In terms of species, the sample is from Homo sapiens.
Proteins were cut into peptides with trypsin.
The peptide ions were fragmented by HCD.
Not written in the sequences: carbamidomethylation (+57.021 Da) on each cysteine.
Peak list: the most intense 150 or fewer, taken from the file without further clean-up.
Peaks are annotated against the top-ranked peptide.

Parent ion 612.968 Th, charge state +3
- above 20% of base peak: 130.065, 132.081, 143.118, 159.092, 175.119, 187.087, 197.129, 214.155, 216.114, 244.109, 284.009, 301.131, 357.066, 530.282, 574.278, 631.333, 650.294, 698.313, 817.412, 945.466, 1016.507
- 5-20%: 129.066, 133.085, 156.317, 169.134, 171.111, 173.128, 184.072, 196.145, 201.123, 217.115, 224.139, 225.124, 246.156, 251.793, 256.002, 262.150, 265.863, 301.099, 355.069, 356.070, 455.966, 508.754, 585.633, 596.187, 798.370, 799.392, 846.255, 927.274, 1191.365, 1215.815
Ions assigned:
  175.12 y1
  246.16 y2
  530.28 y4
  631.33 y5
  817.41 y6
  945.47 y7
  1016.51 y8
  508.75 y8²⁺
  574.28 y9²⁺
  698.31 y11²⁺
  798.37 y13²⁺
  799.39 y6-H2O
  224.14 b2-H2O
  225.12 b2-NH3
  214.16 a2
  159.09 W immonium
Suggested sequence: QLSLTM(+15.99)MAQWTHFAR, very likely; or QLSLTMM(+15.99)AQWTHFAR, long shot
Too few site-determining ions to place the modification firmly.
Molecular formula: C81H125N23O22S2
Calculated monoisotopic mass: 1835.8811 Da
Share of listed intensity explained: 36%
Cleavages seen: 10 of 14
Protein: Carboxylesterase 3 (CES3, Q6UWW8)
Residues: 491-505
Organism: Homo sapiens
Observed mass: 1835.882 Da